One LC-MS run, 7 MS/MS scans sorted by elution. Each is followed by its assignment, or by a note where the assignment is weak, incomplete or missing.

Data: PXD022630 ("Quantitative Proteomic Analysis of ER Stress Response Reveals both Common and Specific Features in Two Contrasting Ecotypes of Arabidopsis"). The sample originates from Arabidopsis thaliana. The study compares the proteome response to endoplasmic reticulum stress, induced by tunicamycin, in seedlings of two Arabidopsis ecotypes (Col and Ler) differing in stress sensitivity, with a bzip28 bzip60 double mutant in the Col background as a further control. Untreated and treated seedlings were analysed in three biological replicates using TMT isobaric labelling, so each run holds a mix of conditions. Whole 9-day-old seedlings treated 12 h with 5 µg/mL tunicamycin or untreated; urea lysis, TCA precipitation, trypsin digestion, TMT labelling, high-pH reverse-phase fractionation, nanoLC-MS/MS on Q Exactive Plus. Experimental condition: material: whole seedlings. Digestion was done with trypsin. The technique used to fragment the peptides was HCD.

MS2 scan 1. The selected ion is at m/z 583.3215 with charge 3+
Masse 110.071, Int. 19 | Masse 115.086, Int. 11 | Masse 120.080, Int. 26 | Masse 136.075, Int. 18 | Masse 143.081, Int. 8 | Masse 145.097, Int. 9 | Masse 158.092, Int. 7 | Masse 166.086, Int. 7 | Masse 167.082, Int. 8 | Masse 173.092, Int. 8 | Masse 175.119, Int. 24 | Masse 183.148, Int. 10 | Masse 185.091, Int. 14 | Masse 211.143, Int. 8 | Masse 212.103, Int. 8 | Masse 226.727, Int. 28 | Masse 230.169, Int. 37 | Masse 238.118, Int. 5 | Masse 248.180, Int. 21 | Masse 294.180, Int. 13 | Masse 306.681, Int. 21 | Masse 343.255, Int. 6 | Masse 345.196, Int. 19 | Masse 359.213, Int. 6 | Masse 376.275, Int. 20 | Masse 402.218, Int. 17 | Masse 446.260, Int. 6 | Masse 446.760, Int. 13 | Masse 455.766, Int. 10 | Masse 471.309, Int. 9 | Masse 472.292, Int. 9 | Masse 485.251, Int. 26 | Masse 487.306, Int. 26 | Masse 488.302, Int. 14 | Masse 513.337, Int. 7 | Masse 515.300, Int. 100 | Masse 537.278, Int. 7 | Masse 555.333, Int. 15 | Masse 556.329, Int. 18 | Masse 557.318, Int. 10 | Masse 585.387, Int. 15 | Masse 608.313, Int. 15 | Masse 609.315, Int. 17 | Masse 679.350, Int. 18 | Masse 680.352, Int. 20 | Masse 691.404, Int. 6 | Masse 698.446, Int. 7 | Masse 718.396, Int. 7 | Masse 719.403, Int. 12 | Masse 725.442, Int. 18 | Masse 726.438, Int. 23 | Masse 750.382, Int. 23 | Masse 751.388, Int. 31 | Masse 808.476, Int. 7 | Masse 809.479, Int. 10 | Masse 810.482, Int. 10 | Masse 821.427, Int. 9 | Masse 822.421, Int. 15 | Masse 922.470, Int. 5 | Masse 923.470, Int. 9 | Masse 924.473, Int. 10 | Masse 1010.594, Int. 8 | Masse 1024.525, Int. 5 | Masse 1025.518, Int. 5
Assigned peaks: 175.119 [y1+ +R] | 537.278 [y4+ +NFT] | 608.313 [y5+ +A] | 679.350 [y6+ +A] | 750.382 [y7+ +A] | 821.427 [y8+ +A] | 922.470 [y9+ +T] | 345.196 [b1+ +(tmt)-N(deam)] | 402.218 [b2+ +G] | 515.300 [b3+ +I] | 725.442 [b5+ +PL] | 158.092 [y1-NH3+] | 808.476 [b6-H2O+] | 487.306 [a3+] | 120.080 [F immonium] | 230.169 [tag ion] | 488.302 [a3+ 13C]
Possible sequences:
1. (tmt)-N(deam)GIPLTTAAAANFTR	confident, 99%

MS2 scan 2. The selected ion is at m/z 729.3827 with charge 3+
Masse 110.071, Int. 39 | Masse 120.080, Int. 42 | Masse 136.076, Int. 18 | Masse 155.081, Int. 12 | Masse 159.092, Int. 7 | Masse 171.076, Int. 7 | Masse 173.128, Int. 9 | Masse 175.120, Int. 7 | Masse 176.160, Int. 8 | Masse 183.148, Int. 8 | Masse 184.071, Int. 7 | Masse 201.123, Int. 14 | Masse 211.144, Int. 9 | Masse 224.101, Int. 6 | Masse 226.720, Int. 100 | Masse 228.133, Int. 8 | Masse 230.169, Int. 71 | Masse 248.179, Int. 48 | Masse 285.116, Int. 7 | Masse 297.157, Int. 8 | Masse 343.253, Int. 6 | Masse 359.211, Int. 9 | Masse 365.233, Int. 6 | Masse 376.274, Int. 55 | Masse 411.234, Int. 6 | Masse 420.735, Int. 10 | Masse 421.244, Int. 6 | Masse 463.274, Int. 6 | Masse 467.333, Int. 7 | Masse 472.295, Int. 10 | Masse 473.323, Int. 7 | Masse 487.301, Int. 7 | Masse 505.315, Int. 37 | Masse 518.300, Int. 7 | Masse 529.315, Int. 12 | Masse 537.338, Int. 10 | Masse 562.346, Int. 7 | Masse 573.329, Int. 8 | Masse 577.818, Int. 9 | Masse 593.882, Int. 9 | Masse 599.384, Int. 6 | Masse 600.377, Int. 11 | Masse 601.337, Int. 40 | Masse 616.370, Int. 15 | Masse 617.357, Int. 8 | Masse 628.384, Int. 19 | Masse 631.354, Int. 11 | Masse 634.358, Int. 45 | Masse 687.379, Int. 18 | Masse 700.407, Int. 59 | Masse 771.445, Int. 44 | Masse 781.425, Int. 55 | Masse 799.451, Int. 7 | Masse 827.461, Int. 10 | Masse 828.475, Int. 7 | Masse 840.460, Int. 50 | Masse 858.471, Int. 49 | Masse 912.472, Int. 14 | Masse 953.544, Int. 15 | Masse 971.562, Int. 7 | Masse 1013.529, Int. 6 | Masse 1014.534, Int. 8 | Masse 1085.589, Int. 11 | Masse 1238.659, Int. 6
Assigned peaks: 376.274 [y1+ +K(tmt)] | 505.315 [y2+ +E] | 634.358 [y3+ +E] | 781.425 [y4+ +F] | 912.472 [y5+ +M] | 1013.529 [y6+ +T] | 359.211 [b1+ +(tmt)-E] | 472.295 [b2+ +L] | 601.337 [b3+ +E] | 700.407 [b4+ +V] | 771.445 [b5+ +A] | 858.471 [b6+ +S] | 971.562 [b7+ +L] | 1085.589 [b8+ +N] | 487.301 [y2-H2O+] | 840.460 [b6-H2O+] | 953.544 [b7-H2O+] | 173.128 [SL-CO internal] | 201.123 [SL internal] | 228.133 [LN internal] | 120.080 [F immonium] | 230.169 [tag ion] | 1014.534 [y6+ 13C]
Possible sequences:
1. (tmt)-ELEVASLNSTMFEEK(tmt) with an M+1 precursor	probable, 95%

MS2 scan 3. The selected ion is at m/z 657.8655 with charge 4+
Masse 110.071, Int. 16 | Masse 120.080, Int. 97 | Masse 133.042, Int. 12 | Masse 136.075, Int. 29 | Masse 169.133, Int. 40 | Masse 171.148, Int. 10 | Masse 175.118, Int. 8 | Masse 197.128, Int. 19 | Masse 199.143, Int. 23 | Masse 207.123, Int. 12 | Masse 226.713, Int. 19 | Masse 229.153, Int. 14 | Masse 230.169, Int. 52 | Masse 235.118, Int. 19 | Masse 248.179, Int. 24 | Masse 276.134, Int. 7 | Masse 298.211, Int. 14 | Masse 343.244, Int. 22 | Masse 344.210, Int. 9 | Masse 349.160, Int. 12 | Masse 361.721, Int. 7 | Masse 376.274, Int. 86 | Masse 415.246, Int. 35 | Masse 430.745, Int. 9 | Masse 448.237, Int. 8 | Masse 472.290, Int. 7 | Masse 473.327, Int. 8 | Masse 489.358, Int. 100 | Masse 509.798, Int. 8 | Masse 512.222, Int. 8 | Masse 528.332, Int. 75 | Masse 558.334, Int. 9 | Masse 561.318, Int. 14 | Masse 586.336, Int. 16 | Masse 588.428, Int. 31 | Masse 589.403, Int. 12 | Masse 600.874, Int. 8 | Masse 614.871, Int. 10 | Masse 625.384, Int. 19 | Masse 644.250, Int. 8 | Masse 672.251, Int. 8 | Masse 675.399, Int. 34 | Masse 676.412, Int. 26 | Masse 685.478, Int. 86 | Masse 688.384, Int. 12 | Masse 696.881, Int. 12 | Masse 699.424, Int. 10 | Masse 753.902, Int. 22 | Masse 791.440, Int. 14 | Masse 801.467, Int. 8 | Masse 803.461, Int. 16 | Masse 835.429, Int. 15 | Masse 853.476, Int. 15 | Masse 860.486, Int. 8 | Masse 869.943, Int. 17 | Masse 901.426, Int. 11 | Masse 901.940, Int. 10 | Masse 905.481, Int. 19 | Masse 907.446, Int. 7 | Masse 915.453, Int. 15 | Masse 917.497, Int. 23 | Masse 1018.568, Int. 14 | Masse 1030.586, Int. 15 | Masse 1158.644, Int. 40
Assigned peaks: 376.274 [y1+ +K(tmt)] | 489.358 [y2+ +L] | 588.428 [y3+ +V] | 685.478 [y4+ +P] | 343.244 [y4++] | 344.210 [b1+ +(tmt)-N] | 415.246 [b2+ +A] | 528.332 [b3+ +L] | 675.399 [b4+ +F] | 803.461 [b5+ +Q] | 860.486 [b6+ +G] | 917.497 [b7+ +G] | 1030.586 [b8+ +L] | 1158.644 [b9+ +Q] | 696.881 [b11++ +PH] | 753.902 [b12++ +N] | 835.429 [b13++ +Y] | 915.453 [b14++ +C(cam)] | 169.133 [PV-CO internal] | 197.128 [PV internal] | 207.123 [PH-CO internal] | 235.118 [PH internal] | 276.134 [FQ internal] | 349.160 [PHN internal] | 512.222 [PHNY internal] | 672.251 [PHNYC(cam) internal] | 110.071 [H immonium] | 120.080 [F immonium] | 133.042 [C(cam) immonium] | 136.075 [Y immonium] | 230.169 [tag ion] | 676.412 [b4+ 13C]
Possible sequences:
1. (tmt)-NALFQGGLQPHNYC(cam)LPVLK(tmt) with an M+1 precursor	confident, 99%

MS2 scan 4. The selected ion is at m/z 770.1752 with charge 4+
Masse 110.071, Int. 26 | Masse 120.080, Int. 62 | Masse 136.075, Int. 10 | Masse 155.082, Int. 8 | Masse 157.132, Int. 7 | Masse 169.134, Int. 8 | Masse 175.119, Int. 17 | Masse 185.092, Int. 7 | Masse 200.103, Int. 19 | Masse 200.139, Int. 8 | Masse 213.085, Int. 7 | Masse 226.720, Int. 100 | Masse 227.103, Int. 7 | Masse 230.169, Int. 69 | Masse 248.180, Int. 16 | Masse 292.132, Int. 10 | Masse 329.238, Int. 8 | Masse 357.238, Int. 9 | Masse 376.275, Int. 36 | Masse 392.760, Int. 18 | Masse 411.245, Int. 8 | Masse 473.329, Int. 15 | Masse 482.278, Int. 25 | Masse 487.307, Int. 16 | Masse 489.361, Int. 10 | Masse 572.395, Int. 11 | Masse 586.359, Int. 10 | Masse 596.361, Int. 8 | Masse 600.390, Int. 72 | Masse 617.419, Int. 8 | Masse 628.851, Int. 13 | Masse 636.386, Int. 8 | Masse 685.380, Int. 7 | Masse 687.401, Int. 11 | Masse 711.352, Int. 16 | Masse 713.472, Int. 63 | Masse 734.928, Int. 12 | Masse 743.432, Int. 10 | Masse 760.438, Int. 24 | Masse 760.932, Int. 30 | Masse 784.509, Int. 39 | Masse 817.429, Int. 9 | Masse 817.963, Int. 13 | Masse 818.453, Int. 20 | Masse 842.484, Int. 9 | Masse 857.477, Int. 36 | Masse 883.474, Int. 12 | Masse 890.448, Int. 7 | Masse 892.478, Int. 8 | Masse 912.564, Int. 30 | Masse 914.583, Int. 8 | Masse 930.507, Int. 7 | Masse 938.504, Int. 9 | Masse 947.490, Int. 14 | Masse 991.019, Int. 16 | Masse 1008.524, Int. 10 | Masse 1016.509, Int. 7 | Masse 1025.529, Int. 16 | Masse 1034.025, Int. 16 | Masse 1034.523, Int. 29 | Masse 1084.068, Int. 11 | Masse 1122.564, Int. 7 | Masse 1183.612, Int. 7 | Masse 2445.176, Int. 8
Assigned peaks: 175.119 [y1+ +R] | 760.438 [y7+] | 857.477 [y8+ +P] | 636.386 [y10++ +GK(tmt)] | 817.963 [y13++ +DFT] | 1034.025 [y17++] | 883.474 [y23+++] | 487.307 [b3+ +(tmt)-LSG] | 600.390 [b4+ +L] | 713.472 [b5+ +L] | 784.509 [b6+ +A] | 912.564 [b7+ +Q] | 1025.529 [y17-NH3++] | 572.395 [a4+] | 120.080 [F immonium] | 230.169 [tag ion] | 818.453 [y13++ 13C] | 1034.523 [y17++ 13C]
Possible sequences:
1. (tmt)-LSGLLAQVSSEEDFTGK(tmt)PGQSTVLR	confident, 99%

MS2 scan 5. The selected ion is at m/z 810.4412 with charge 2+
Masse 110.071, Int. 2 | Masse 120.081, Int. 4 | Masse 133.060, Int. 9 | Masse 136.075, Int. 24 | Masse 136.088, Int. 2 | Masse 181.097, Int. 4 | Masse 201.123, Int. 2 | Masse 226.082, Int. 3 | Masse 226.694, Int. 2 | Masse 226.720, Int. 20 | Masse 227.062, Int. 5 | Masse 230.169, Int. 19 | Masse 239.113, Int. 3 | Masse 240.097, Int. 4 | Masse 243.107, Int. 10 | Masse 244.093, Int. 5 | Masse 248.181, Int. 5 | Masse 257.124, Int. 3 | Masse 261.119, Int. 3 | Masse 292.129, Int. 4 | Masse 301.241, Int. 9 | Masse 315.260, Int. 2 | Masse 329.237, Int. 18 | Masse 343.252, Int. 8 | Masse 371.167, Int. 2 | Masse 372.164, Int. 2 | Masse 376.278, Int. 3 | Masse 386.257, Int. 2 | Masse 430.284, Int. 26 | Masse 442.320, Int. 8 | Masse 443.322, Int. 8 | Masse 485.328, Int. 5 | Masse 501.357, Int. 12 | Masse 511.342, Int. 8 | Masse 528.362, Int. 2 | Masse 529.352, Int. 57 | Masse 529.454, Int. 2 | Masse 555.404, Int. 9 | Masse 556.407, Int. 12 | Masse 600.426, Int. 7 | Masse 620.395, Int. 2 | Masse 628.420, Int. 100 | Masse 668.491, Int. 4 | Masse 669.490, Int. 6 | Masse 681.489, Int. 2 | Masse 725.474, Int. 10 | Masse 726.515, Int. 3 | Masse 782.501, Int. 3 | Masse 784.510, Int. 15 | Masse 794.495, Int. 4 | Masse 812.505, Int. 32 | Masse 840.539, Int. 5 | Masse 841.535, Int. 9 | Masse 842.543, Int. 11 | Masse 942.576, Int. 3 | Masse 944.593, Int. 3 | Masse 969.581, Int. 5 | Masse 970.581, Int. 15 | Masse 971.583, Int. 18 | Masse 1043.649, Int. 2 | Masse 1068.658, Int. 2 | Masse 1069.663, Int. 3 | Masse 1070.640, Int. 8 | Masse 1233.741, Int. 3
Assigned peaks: 133.060 [y1+ +N] | 261.119 [y2+ +Q] | 343.252 [b1+ +(tmt)-L] | 442.320 [b2+ +V] | 555.404 [b3+ +L] | 668.491 [b4+ +L] | 840.539 [b6+ +GD] | 969.581 [b7+ +E] | 1068.658 [b8+ +V] | 243.107 [y2-H2O+] | 244.093 [y2-NH3+] | 371.167 [y3-H2O+] | 315.260 [a1+] | 136.075 [Y immonium] | 230.169 [tag ion]
Possible sequences:
1. (tmt)-LVLLGDEVYQQN	probable, 90%

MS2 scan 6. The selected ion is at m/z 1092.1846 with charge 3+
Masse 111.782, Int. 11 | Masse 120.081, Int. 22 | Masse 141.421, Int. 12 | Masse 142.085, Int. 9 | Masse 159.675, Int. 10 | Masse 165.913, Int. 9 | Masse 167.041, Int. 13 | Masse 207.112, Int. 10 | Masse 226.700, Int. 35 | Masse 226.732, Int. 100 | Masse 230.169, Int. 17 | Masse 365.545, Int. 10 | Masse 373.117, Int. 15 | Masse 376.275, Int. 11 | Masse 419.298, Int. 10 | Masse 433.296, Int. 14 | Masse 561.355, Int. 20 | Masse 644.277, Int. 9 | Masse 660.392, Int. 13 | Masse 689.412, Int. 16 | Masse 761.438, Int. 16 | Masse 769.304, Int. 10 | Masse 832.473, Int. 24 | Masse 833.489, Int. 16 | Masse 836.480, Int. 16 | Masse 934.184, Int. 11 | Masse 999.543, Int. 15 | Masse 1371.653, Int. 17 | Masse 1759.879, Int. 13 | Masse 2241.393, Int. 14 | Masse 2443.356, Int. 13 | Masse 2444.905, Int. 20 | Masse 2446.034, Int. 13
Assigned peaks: 376.275 [y1+ +K(tmt)] | 433.296 [y2+ +G] | 561.355 [y3+ +Q] | 689.412 [y4+ +Q] | 836.480 [y5+ +F] | 999.543 [y6+ +Y] | 1371.653 [y9+ +PC(cam)D] | 660.392 [b4+] | 761.438 [b5+ +T] | 832.473 [b6+ +A] | 373.117 [PC(cam)D internal] | 120.081 [F immonium] | 230.169 [tag ion] | 833.489 [b6+ 13C]
Possible sequences:
1. (tmt)-VSPFTAGSQTFSFDSNPC(cam)DYFQQGK(tmt) with an M+1 precursor	likely, 80%
2. (tmt)-VSPFTAGSQTFSFDSN(deam)PC(cam)DYFQQGK(tmt)	unlikely, 10%
Deamidation and a 13C precursor both add about 1 Da.

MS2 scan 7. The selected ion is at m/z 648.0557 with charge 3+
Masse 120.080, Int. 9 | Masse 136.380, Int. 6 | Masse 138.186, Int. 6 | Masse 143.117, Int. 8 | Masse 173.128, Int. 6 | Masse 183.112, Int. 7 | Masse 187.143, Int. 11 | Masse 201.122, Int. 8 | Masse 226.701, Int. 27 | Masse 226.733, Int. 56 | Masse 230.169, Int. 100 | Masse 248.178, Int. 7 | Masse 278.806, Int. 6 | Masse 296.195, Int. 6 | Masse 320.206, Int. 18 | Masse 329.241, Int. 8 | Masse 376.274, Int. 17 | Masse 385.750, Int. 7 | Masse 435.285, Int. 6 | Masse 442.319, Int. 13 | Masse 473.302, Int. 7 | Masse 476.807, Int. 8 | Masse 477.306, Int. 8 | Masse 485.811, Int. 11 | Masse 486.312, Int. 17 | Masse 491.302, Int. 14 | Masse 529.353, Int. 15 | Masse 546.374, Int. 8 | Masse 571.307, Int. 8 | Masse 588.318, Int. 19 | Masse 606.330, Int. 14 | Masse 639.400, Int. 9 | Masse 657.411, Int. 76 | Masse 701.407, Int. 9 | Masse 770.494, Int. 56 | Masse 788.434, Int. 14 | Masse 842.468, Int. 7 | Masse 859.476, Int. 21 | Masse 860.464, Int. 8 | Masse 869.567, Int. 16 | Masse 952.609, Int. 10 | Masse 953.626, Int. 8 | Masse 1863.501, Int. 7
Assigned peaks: 376.274 [y1+ +K(tmt)] | 491.302 [y2+ +D] | 588.318 [y3+ +D(-h2o)] | 701.407 [y4+ +I] | 788.434 [y5+ +S] | 859.476 [y6+ +A] | 329.241 [b1+ +(tmt)-V] | 442.319 [b2+ +I] | 529.353 [b3+ +S] | 657.411 [b4+ +Q] | 770.494 [b5+ +L] | 869.567 [b6+ +V] | 639.400 [b4-H2O+] | 952.609 [b7-H2O+] | 173.128 [IS-CO internal] | 183.112 [IS-H2O internal] | 201.122 [IS internal] | 230.169 [tag ion] | 953.626 [b7-H2O+ 13C]
Possible sequences:
1. (tmt)-VISQLVTLASID(-h2o)DK(tmt)	possible, 60%
2. (tmt)-VISQLVTLAS(-h2o)IDDK(tmt)	unlikely, 25%
Too few site-determining ions to place the modification firmly.